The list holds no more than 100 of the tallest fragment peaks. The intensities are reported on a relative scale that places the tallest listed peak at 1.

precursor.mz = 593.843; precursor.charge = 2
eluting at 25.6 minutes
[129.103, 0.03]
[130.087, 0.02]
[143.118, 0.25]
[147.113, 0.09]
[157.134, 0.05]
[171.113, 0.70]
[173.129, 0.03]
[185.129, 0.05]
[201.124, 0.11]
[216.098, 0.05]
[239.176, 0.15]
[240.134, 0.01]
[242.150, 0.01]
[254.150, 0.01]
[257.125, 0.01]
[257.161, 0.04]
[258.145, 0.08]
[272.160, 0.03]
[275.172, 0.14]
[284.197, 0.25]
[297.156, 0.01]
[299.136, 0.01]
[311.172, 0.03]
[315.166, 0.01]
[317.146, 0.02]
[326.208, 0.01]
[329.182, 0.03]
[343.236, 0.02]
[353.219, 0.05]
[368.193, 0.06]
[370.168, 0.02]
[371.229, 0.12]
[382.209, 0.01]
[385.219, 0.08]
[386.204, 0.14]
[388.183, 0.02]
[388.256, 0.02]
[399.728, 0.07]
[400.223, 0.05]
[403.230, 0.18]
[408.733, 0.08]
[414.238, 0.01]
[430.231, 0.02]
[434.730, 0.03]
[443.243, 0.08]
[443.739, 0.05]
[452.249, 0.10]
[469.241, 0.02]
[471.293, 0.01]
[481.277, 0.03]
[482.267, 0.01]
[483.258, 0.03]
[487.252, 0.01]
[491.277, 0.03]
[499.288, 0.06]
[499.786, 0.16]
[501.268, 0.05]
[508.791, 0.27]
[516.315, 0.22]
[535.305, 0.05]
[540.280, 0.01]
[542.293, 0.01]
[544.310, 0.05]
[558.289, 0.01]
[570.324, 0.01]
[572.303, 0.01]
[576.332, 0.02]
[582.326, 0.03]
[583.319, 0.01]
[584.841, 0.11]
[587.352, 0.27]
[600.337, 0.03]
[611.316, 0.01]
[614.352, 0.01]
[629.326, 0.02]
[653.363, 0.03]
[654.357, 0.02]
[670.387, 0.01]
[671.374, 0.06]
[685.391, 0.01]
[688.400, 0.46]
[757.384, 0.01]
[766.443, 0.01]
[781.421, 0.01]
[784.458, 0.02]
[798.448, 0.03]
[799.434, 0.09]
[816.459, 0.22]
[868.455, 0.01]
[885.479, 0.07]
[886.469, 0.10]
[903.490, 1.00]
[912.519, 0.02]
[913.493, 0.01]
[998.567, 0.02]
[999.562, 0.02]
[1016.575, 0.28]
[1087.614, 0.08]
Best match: VAISQTALQQK
Confidence: near certain, 99%
Chemical formula: C51H91N15O17; Matched intensity: 91%
Peak labels:
129.103  y1-H2O
130.087  y1-NH3
143.118  a2
147.113  y1
157.134  internal AI-CO
171.113  b2
173.129  internal IS-CO
185.129  internal AI
201.124  internal IS
216.098  internal SQ
242.150  internal LQ
254.150  internal AIS-H2O
257.125  internal QQ
257.161  y2-H2O
258.145  y2-NH3
272.160  internal AIS
275.172  y2
284.197  b3
299.136  internal SQT-H2O
311.172  internal ISQ-H2O
317.146  internal SQT
329.182  internal ISQ
343.236  a4
353.219  b4-H2O
371.229  b4
385.219  y3-H2O
386.204  y3-NH3
388.183  internal SQTA
399.728  y7-H2O 2+
400.223  y7-NH3 2+
403.230  y3
408.733  y7 2+
414.238  internal QTAL
430.231  internal ISQT
443.243  y8-H2O 2+
443.739  y8-NH3 2+
452.249  y8 2+
471.293  a5
481.277  b5-H2O
482.267  b5-NH3
499.288  b5
499.786  y9-H2O 2+
508.791  y9 2+
516.315  y4
535.305  y10-H2O 2+
544.310  y10 2+
570.324  y5-NH3
582.326  b6-H2O
584.841  parent-H2O 2+
587.352  y5
600.337  b6
653.363  b7-H2O
670.387  y6-H2O
671.374  b7
688.400  y6
766.443  b8-H2O
784.458  b8
798.448  y7-H2O
799.434  y7-NH3
816.459  y7
885.479  y8-H2O
886.469  y8-NH3
903.490  y8
912.519  b9
998.567  y9-H2O
1016.575  y9
1087.614  y10

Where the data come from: Sample conditions: run type: standard. Fragmentation mode: HCD. Source: synthetic peptides.